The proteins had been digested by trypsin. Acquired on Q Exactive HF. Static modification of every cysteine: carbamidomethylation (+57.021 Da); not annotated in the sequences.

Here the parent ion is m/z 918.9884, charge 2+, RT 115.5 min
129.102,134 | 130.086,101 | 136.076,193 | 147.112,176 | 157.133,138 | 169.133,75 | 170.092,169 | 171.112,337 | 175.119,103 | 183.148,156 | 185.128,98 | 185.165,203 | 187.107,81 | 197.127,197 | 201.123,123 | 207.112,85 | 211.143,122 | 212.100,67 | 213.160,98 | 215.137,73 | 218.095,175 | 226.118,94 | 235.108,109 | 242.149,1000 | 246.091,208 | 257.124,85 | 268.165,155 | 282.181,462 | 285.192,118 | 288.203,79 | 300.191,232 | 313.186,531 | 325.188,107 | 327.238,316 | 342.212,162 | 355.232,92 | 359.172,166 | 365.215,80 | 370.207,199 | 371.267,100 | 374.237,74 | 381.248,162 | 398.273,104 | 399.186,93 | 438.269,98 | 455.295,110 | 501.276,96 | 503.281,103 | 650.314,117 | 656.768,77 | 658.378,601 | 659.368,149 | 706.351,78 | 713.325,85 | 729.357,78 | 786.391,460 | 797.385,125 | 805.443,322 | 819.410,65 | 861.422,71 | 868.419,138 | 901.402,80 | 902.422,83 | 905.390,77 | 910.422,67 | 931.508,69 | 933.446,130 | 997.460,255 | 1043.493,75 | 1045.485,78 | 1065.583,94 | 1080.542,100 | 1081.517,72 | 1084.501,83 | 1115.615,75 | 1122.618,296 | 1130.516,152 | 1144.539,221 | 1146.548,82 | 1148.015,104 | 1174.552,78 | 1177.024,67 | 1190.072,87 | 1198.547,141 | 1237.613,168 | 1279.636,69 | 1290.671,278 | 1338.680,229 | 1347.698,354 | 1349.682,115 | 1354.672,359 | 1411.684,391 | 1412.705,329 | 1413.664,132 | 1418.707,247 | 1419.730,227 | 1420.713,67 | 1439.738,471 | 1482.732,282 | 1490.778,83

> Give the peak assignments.
- y1-H2O, 129.102
- y1-NH3, 130.086
- y1, 147.112
- b2, 171.112
- internal AGP, 226.118
- b3, 242.149
- internal GPL, 268.165
- y3-NH3, 300.191
- internal GAIA, 313.186
- a4, 327.238
- b4, 355.232
- y4, 374.237
- y5, 503.281
- y6, 650.314
- y13++, 706.351
- y7, 797.385
- y8, 868.419
- y9, 997.460
- y10, 1144.539
- y12-CH4SO, 1290.671
- y13-CH4SO, 1347.698
- y12, 1354.672
- y13, 1411.684
- y14, 1482.732

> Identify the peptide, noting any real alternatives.
IGAIAGPLFEAFM[+15.9949]EGAVK
Conf.: 90%
Other contenders: -

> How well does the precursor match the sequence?
Against the calculated m/z of 918.9819, the error is +7.1 ppm.

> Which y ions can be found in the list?
y1, y4, y5, y6, y7, y8, y9, y10, y12, y13 and y14.

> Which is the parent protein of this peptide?
acetate--CoA ligase (BATR1942_12650, A0ABM5M020), residues 122 to 139.

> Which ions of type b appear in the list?
b2, b3 and b4.